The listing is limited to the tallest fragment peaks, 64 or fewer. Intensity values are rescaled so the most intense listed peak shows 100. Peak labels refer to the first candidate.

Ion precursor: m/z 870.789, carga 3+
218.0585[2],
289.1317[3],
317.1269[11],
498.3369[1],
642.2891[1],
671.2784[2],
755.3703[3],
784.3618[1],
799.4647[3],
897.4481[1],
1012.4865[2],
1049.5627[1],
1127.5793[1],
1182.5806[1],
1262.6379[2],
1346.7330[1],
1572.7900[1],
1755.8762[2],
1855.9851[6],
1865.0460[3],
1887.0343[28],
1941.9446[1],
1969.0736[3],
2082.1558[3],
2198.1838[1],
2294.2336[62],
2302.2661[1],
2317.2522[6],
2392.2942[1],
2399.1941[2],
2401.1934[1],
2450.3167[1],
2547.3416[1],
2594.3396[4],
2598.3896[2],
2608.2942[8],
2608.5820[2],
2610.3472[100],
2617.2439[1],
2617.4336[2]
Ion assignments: 2610.3472 = parent | 2294.2336 = y21 | 317.1269 = b3 | 1855.9851 = y17 | 2082.1558 = y19 | 289.1317 = a3 | 1969.0736 = y18 | 755.3703 = b7 | 799.4647 = y7 | 218.0585 = b2 | 897.4481 = b17-H2O²⁺ | 1049.5627 = y9 | 498.3369 = y4 | 642.2891 = b6 | 2450.3167 = y23 | 1572.7900 = y14
Plausible peptides: {"C(+57.02)GVPDLIGLLHGISESYDVSPLLR": "fairly confident, 90%"}
Monoisotopic mass: 2609.3523 Da
Protein: HEAT repeat-containing protein 1 (Heatr1, G3X9B1)
Residues: 325-348
Observed mass: 2609.345 Da
Specificity: one end was not made by the enzyme

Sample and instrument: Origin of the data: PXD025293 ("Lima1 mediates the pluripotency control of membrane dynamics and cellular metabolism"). Organism(s): Mus musculus. Sample details: treatment: proximity-dependent biotinylation of Lima1 interactors; extract: anti-biotin antibody enrichment of biotinylated peptides. Protein digestion was performed with trypsin. The instrument used was timsTOF Pro. Processing: isotope clusters collapsed and converted to charge 1; other peaks left as measured.